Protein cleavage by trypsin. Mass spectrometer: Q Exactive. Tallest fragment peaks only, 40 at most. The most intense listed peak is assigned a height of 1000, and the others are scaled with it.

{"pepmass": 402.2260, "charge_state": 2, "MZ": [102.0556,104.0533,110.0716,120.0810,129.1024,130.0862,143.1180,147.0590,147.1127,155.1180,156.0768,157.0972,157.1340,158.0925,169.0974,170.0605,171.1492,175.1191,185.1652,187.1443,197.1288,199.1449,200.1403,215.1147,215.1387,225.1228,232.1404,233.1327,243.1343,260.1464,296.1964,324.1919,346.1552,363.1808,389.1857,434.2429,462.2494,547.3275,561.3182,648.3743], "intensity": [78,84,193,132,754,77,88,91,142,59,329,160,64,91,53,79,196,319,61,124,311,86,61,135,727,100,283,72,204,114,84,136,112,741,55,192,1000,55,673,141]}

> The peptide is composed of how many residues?
A total of 7 residues.

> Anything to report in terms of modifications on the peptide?
Nope.

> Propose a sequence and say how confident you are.
1) ELVVMGR | 95%

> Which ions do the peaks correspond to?
m/z 102.0556: a1
m/z 104.0533: M immonium
m/z 158.0925: y1-NH3
m/z 171.1492: int(VV-CO)
m/z 175.1191: y1
m/z 199.1449: int(VV)
m/z 215.1147: y2-NH3
m/z 215.1387: a2
m/z 225.1228: b2-H2O
m/z 232.1404: y2
m/z 243.1343: b2
m/z 324.1919: b3-H2O
m/z 346.1552: y3-NH3
m/z 363.1808: y3
m/z 462.2494: y4
m/z 561.3182: y5

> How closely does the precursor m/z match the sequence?
Expected m/z 402.2258; deviation +0.4 ppm.

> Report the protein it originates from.
Transcription antiterminator LicT (licT, P39805), residues 21 to 27.

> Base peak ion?
m/z 462.2494 represents y4, namely the last 4 residues (VMGR), charge 1+.